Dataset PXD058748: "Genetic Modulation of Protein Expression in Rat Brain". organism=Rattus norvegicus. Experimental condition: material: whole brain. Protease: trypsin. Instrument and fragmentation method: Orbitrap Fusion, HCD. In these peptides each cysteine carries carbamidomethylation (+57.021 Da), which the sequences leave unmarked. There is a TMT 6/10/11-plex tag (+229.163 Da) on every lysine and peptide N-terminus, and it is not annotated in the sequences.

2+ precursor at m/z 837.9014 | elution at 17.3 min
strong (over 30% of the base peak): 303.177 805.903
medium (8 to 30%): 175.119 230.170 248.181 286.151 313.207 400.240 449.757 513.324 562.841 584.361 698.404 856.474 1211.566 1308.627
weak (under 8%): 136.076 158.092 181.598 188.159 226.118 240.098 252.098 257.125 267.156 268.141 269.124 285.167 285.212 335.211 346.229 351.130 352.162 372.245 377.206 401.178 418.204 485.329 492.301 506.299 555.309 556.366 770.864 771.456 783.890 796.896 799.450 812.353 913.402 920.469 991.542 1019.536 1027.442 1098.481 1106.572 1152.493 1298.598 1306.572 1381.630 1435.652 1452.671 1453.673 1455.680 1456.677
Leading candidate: M(+15.99)SLANTGYSSDQR
Estimated probability: 0.99
Competing matches: n/a
Chemical formula: C65[13C]4H112N19[15N]O26S
Calculated monoisotopic mass: 1673.7882 Da
Error: +0.0 ppm
Intensity explained: 64%
Backbone bonds with an ion: 10 of 12
Protein: Ras-specific guanine nucleotide-releasing factor 1 (Rasgrf1, P28818)
Location: 897-909
Organism: Rattus norvegicus
Stretches of unproven order: Y8-S10
Peak annotations: 175.12 is y1 | 303.18 is y2 | 418.20 is y3 | 812.35 is y7 | 913.40 is y8 | 1027.44 is y9 | 1098.48 is y10 | 1211.57 is y11 | 1298.60 is y12 | 377.21 is b1 | 920.47 is b7 | 158.09 is y1-NH3 | 285.17 is y2-H2O | 286.15 is y2-NH3 | 401.18 is y3-NH3 | 400.24 is b2-CH4SO | 513.32 is b3-CH4SO | 584.36 is b4-CH4SO | 698.40 is b5-CH4SO | 799.45 is b6-CH4SO | 856.47 is b7-CH4SO | 1019.54 is b8-CH4SO | 1106.57 is b9-CH4SO | 1308.63 is b11-CH4SO | 805.90 is p-CH4SO++ | 136.08 is immonium Y | 230.17 is whole tag